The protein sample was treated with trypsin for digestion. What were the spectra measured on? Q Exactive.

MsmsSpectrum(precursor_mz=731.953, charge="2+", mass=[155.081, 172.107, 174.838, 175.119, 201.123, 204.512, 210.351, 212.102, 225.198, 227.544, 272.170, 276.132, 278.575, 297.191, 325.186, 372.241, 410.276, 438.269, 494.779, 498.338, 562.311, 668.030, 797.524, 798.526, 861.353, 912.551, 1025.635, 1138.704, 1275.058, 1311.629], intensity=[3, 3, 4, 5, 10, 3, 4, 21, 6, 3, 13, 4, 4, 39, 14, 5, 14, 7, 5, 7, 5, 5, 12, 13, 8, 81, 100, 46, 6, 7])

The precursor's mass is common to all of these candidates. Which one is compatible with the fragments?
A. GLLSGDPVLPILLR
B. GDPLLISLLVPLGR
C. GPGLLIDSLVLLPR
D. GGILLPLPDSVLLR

GPGLLIDSLVLLPR, candidate C.

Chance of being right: 99%
Matched peaks: y9 = 1025.635, y8 = 912.551, y10 = 1138.704, a4 = 297.191, b3 = 212.102, a5 = 410.276, b4 = 325.186, y2 = 272.170, y7 = 797.524, int(SL) = 201.123, b5 = 438.269, y4 = 498.338, y1 = 175.119, b2 = 155.081